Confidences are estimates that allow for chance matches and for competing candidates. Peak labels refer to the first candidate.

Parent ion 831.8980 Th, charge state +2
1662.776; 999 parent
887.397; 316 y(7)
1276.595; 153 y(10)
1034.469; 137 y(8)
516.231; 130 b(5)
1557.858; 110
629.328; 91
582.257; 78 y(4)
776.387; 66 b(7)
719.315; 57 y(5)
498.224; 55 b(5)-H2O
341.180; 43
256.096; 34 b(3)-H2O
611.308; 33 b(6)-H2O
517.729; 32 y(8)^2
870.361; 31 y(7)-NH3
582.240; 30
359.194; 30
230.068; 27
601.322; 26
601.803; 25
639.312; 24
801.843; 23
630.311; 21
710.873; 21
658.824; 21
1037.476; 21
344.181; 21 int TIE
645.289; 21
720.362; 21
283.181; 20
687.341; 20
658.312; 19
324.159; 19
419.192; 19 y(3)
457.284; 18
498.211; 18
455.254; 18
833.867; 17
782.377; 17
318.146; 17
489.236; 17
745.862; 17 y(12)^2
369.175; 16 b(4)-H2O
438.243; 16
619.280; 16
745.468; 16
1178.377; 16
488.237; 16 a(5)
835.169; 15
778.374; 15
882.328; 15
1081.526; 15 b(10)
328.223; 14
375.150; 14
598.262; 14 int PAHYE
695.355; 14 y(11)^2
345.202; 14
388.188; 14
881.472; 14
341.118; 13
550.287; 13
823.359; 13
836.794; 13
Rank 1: GDTIEIFPAHYEDR (high)
Mods: none; Elemental formula: C74H107N19O25; Calculated monoisotopic mass: 1661.7686 Da; Intensity explained: 69%; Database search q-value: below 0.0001; Protein match: UvrABC system protein B (uvrB, A0A0H3CCA9); Location: 239-252; Neutral mass: 1661.781 Da; Residues whose order the peaks leave open: G1-D2, P8-A9, E12-R14

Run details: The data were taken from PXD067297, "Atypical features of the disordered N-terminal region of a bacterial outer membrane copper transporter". The sample was taken from Caulobacter vibrioides NA1000. Conditions of this sample: strain: NA1000; medium: PYE. The digesting enzyme was trypsin. Instrument of acquisition: timsTOF Pro.